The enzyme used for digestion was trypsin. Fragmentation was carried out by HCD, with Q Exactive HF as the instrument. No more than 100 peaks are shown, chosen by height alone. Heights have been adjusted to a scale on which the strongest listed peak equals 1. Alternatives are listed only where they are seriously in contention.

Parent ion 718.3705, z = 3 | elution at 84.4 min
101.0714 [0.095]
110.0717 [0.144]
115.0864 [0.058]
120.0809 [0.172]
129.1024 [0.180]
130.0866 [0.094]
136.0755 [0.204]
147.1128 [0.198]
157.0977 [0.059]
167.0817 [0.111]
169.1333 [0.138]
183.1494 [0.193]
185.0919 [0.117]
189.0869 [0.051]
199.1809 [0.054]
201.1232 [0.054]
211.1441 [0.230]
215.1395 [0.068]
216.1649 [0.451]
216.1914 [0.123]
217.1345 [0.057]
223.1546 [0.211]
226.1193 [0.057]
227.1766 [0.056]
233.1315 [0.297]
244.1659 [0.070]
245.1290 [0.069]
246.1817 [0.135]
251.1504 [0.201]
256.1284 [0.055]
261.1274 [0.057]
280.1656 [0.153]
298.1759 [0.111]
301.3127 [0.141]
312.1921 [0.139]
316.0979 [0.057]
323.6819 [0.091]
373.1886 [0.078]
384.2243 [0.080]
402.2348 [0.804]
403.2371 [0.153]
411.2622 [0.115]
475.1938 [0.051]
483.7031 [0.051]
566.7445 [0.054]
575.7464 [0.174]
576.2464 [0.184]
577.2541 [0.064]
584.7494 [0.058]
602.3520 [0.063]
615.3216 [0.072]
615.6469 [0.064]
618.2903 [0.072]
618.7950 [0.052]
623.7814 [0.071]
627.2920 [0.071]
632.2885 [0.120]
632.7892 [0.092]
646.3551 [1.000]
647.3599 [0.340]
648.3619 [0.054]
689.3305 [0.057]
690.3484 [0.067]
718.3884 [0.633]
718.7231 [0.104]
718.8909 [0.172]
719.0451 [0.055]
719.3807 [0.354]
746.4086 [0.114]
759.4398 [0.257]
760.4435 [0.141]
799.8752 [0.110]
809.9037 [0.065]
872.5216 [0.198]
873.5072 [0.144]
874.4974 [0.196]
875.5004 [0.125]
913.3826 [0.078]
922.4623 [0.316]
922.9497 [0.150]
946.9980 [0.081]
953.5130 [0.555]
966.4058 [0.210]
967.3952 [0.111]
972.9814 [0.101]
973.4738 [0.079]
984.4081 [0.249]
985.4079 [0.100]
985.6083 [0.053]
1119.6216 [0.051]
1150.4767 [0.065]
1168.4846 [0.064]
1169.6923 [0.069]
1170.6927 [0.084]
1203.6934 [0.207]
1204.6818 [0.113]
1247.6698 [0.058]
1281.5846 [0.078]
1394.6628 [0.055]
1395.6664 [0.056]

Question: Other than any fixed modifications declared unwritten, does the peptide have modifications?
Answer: None to report.

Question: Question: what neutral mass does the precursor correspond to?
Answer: Evaluating 3 × (m/z − 1.00728) gives 2152.090 Da.

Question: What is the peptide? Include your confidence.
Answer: TSNSQHGNSAPSLLIPFPGTK - near certain

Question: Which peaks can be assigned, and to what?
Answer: imm(Q) = 101.07, imm(H) = 110.07, imm(F) = 120.08, y1-H2O = 129.10, y1-NH3 = 130.09, y1 = 147.11, b2 = 189.09, internal SAP = 256.13, internal PSL-H2O = 280.17, internal PSL = 298.18, y6²⁺ = 323.68, y4-H2O = 384.22, y4 = 402.23, y4 13C = 403.24, internal PSLL = 411.26, b10-H2O²⁺ = 483.70, b12-H2O²⁺ = 575.75, b12-NH3²⁺ = 576.25, b12²⁺ = 584.75, b13-H2O²⁺ = 632.29, b13-H2O²⁺ 13C = 632.79, y6 = 646.36, y6 13C = 647.36, y6 13C2 = 648.36, b14-NH3²⁺ = 689.33, y7 = 759.44, y7 13C = 760.44, y8 = 872.52, b9 = 913.38, b10-H2O = 966.41, b10-NH3 = 967.40, b10 = 984.41, b10 13C = 985.41, y9 = 985.61, b12-H2O = 1150.48, b12 = 1168.48, y11 = 1169.69, y11 13C = 1170.69, b13 = 1281.58, b14 = 1394.66, b14 13C = 1395.67

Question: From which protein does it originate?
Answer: Synergin gamma (Synrg, Q5SV85), residues 484 to 504.

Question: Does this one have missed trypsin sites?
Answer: Missed sites: 0.

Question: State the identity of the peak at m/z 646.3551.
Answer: m/z 646.3551 is identified as y6, representing the last 6 residues (PFPGTK), charge 1+.

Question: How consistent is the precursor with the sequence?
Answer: With a calculated m/z of 718.3710, the error comes to -0.7 ppm.